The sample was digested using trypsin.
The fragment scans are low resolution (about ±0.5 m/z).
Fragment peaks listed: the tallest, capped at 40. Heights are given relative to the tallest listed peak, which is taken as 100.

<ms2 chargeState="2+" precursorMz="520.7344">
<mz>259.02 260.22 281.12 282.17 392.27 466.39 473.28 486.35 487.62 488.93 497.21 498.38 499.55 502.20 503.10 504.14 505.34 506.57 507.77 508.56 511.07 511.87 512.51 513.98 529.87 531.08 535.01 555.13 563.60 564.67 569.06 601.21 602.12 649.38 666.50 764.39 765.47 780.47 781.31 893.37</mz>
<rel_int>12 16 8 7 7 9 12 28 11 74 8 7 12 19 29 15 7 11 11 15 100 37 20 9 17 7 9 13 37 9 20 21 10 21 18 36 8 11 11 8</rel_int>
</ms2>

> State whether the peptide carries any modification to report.
Yes, the peptide has oxidation on M1.

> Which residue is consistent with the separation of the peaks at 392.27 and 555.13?
The residue matching the gap of 162.86 is tyrosine (Y), residue mass 163.06.

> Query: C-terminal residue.
That is lysine (K).

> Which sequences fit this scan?
M[Oxidation]EDYPELK
Probability: 0.99

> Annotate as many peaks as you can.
{"y6": 764.39, "y4": 486.35, "y5": 649.38, "y2": 260.22, "b4": 555.13, "b2-H2O": 259.02, "b6": 781.31, "y7": 893.37, "y6 13C": 765.47, "b3": 392.27}